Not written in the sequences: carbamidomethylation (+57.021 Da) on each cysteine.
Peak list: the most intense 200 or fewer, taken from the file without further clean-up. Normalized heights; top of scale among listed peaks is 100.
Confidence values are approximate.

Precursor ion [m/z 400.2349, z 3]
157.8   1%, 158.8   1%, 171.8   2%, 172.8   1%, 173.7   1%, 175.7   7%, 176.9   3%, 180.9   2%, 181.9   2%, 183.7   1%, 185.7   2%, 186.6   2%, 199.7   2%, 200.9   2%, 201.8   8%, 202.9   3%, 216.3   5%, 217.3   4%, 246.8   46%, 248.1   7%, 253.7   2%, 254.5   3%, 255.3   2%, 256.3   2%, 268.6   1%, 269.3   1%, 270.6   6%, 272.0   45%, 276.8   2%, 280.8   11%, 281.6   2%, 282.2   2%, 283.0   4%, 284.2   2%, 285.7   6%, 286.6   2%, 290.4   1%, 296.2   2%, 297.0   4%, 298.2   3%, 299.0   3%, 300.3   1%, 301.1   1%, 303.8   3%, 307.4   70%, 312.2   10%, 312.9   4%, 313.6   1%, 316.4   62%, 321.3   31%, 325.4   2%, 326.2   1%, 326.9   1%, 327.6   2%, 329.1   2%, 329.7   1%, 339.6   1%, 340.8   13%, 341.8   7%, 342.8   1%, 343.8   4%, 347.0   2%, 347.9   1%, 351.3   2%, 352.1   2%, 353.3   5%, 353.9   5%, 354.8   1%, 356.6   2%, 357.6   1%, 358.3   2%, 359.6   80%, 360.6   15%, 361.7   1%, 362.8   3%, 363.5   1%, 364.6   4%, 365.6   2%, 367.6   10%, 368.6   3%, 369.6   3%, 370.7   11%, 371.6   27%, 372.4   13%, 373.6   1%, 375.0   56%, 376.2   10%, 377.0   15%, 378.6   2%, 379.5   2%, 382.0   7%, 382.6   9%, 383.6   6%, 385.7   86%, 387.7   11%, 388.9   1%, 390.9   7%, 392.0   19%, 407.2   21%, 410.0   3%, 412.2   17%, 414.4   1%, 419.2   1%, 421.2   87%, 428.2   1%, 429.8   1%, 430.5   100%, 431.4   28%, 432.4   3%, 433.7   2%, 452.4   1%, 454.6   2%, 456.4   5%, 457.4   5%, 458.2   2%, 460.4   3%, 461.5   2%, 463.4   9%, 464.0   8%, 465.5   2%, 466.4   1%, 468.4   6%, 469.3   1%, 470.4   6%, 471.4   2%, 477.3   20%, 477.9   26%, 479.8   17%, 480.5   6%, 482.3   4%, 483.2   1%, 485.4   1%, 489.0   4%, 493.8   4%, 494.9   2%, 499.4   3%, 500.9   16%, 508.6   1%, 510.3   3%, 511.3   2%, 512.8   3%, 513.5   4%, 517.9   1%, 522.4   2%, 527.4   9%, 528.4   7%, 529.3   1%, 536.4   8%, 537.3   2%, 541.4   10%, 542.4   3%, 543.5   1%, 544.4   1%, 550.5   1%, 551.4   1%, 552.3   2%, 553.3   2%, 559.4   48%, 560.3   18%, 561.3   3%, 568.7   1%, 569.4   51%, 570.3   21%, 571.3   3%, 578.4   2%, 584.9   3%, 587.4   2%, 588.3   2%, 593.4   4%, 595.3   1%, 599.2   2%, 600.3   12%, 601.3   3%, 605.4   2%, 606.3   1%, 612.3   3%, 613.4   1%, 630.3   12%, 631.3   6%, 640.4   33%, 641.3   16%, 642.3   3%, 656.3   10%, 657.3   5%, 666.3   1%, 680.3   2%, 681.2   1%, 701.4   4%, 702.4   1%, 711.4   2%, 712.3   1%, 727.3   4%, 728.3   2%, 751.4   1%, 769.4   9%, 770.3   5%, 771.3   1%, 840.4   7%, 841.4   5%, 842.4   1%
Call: LREGIAEALAR
How sure: 0.99
PTMs: none
Chemical formula: C51H91N17O16
Error: -0.1 ppm
Intensity explained: 34%
Organism: Chlamydomonas reinhardtii
Order taken from the database: L1-I5, A10-R11
Fragment annotation: 430.5 -> y4 | 559.4 -> y5 | 630.3 -> y6 | 569.4 -> b5 | 640.4 -> b6 | 769.4 -> b7 | 385.7 -> b7²⁺ | 840.4 -> b8 | 421.2 -> b8²⁺ | 477.3 -> b9²⁺ | 541.4 -> y5-H2O or a5 | 431.4 -> y4 isotope | 560.3 -> y5 isotope | 570.3 -> b5 isotope | 631.3 -> y6 isotope | 641.3 -> b6 isotope | 770.3 -> b7 isotope | 841.4 -> b8 isotope

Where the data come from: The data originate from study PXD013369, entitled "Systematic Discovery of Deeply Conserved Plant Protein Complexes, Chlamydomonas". The sample comes from Chlamydomonas reinhardtii. Experimental condition: run type: fraction series; material: whole cells; fraction: 50. Protein digestion was performed with trypsin. Frag. method: CID. Expect fragment mass errors of up to 0.5 m/z.